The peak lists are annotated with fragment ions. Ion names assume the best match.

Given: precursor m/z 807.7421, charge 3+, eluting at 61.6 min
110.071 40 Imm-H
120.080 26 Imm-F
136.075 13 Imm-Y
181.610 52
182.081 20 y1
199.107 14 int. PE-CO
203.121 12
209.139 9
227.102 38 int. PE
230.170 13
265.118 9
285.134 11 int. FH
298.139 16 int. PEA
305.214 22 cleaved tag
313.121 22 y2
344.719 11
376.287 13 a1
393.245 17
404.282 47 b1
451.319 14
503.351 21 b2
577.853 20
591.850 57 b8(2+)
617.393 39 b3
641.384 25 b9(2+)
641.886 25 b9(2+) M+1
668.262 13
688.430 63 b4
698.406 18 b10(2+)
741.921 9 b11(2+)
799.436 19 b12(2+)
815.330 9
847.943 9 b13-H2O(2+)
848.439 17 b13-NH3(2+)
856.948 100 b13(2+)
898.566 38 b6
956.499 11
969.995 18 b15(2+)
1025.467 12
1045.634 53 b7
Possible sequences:
  [+304.2071]-VVNAPIFHVNSDDPEAVMY, probability 0.99
Chemical formula: C103[13C]7H166N24[15N]2O33S; Calculated monoisotopic mass: 2420.2007 Da; Error: +1.6 ppm; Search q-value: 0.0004; Protein's organism: Homo sapiens; Observed mass: 2420.204 Da; Termini: one end was not made by the enzyme

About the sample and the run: Sample source (organism): Homo sapiens. The sample: material: Merkel cell carcinoma cells. Digested with trypsin. Mass spectrometer Orbitrap Eclipse, fragmentation HCD.